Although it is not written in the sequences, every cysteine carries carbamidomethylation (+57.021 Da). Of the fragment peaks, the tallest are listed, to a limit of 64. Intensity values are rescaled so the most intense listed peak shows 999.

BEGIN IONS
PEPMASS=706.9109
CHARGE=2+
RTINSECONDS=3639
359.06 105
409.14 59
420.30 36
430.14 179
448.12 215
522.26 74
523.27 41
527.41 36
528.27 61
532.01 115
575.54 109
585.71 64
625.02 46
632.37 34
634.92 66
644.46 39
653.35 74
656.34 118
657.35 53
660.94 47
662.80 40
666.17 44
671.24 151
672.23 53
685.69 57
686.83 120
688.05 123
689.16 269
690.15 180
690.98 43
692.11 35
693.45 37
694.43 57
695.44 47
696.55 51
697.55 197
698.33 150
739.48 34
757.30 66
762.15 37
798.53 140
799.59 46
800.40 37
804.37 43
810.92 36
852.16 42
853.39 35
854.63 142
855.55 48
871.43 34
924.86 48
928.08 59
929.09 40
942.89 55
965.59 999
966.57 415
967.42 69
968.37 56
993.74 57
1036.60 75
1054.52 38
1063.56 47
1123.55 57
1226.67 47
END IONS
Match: AFASAPVIPIAVEK
How sure: 0.99
Alternatives: none
PTMs: none; Explained intensity: 40%; Bonds covered: 5 of 13; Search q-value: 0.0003
Peak identities: b4-H2O+ 359.06 | b5-H2O+ 430.14 | b5+ 448.12 | y6+ 656.34 | y6+ iso1 657.35 | y13++ 671.24 | b8+ 757.30 | y9+ 965.59 | y9+ iso1 966.57 | y10+ 1036.60 | y11+ 1123.55

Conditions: For digestion, trypsin was used. The fragments were produced by CID. Expect fragment mass errors of up to 0.5 m/z.